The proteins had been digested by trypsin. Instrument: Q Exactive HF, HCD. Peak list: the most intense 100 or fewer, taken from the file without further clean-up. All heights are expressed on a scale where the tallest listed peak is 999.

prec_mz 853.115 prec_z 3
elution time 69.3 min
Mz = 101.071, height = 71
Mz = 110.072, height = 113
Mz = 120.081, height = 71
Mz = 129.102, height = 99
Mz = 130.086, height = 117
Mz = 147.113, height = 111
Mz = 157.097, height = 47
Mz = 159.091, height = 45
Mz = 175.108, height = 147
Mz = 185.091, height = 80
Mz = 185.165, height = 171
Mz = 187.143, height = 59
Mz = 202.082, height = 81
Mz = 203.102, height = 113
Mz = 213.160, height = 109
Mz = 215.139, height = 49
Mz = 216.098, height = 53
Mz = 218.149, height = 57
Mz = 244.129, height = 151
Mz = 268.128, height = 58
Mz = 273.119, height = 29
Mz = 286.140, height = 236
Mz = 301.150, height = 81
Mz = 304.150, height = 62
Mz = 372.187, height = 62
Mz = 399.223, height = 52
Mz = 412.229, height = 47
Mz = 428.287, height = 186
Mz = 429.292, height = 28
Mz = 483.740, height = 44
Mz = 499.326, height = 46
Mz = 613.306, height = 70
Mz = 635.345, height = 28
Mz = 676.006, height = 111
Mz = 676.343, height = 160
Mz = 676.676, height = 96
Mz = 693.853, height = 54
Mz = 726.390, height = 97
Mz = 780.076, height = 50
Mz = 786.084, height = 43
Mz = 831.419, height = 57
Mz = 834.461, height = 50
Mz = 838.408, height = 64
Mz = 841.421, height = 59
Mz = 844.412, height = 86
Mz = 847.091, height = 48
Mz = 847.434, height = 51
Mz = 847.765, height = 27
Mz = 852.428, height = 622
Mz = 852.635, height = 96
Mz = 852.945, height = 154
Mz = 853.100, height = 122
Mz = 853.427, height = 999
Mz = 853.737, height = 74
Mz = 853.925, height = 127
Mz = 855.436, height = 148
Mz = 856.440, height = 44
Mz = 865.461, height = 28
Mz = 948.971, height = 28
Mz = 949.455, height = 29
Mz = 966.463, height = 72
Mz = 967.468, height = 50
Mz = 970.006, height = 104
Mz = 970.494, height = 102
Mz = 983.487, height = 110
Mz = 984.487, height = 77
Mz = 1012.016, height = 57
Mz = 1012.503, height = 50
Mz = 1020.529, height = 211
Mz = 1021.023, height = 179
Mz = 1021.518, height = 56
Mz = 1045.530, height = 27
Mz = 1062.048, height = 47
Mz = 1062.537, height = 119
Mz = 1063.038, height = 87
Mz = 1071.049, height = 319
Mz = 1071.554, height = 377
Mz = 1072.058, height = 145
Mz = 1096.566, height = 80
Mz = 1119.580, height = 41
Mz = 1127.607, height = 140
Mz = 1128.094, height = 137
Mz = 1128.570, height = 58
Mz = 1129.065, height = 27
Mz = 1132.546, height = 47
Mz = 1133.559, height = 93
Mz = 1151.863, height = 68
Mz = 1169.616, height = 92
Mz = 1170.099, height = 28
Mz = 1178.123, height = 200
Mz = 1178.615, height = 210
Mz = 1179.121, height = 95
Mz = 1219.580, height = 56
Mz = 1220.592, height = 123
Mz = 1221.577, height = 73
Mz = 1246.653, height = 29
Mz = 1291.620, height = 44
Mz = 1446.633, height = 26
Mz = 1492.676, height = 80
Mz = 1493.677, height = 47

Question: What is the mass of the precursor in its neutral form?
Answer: 2556.323 Da. Working: subtract the proton mass 1.00728 from the m/z, then multiply by 3.

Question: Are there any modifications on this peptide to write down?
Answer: No, there is none to report.

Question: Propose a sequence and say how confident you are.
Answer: TTTLTTTQRELSQLQELSNHQK (prob. 0.99)

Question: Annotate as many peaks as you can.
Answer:
101.071: Q immonium
110.072: H immonium
129.102: y1-H2O
130.086: y1-NH3
147.113: y1
175.108: a2
185.091: b2-H2O
187.143: internal-TL-CO
202.082: internal-SN
203.102: b2
215.139: internal-TL
216.098: internal-SQ
286.140: b3-H2O
304.150: b3
399.223: b4-H2O
412.229: y3
483.740: y8-NH3(2+)
613.306: y5
726.390: y6
831.419: b8-NH3
838.408: y7-NH3
855.436: y7
856.440: y7+i
966.463: y8-NH3
967.468: y8-NH3+i
970.006: y16(2+)
983.487: y8
984.487: y8+i
1012.016: y17-NH3(2+)
1020.529: y17(2+)
1021.023: y17(2+)+i
1021.518: y17(2+)+2i
1062.048: y18-H2O(2+)
1062.537: y18-NH3(2+)
1063.038: y18-NH3(2+)+i
1071.049: y18(2+)
1071.554: y18(2+)+i
1072.058: y18(2+)+2i
1096.566: y9
1127.607: y19(2+)
1169.616: y20-NH3(2+)
1178.123: y20(2+)
1246.653: b11

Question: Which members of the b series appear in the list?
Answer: b2, b3 and b11.

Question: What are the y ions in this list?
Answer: y1, y3, y5, y6, y7, y8, y9, y16, y17, y18, y19 and y20.

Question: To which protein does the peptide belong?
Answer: Kinesin heavy chain isoform 5C (Kif5c, P28738), residues 522 to 543 (not unique: other genes encoding it, 2).

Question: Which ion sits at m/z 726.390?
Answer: Ion y6 is the peak at m/z 726.390: the last 6 residues (LSNHQK), charge 1+.